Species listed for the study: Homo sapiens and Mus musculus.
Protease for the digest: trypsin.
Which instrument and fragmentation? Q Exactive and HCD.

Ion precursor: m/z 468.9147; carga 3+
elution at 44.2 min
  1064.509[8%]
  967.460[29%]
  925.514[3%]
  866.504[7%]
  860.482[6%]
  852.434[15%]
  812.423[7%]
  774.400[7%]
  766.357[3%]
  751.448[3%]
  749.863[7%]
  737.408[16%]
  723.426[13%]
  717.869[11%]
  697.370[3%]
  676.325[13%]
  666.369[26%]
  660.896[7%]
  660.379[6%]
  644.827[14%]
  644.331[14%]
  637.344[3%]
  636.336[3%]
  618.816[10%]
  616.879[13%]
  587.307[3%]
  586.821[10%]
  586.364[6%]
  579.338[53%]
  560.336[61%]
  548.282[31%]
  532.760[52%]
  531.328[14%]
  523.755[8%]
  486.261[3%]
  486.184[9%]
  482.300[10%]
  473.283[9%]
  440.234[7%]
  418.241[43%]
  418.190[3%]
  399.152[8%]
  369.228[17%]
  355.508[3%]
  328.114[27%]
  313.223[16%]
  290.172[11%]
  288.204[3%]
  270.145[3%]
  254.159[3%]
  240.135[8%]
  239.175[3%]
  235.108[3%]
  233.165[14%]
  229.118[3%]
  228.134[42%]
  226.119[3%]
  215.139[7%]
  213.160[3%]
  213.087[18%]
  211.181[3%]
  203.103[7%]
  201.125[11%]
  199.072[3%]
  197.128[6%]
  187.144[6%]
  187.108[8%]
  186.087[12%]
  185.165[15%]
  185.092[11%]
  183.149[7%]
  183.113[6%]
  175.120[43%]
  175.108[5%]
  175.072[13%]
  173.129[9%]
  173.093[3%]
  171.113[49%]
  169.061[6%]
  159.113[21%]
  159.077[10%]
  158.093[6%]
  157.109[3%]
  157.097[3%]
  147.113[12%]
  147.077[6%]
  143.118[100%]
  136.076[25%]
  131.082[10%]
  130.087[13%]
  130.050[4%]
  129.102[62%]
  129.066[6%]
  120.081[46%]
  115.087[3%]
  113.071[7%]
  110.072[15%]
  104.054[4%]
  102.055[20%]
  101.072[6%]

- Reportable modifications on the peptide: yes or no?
  None.

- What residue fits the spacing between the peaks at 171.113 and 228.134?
  Delta = 57.021; match: glycine (G) (residue mass 57.021).

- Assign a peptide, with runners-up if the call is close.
  1. GLGLPDDASPGHLR (near certain, 99%)

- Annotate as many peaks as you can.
  175.120 → y1
288.204 → y2
579.338 → y5
290.172 → y5^2
666.369 → y6
737.408 → y7
852.434 → y8
967.460 → y9
1064.509 → y10
532.760 → y10^2
171.113 → b2
228.134 → b3
157.109 → y1-18
158.093 → y1-17
523.755 → y10-18^2
143.118 → a2
328.114 → int(PDD)
399.152 → int(PDDA)
486.184 → int(PDDAS)
110.072 → imm. H
Probable second peptide in the scan: ASVLFDTM(+15.99)QHHLALNR, 4+, precursor 467.99. Ions: b2 159.077, y4 473.283, y5 586.364, y6 723.426, y7 860.482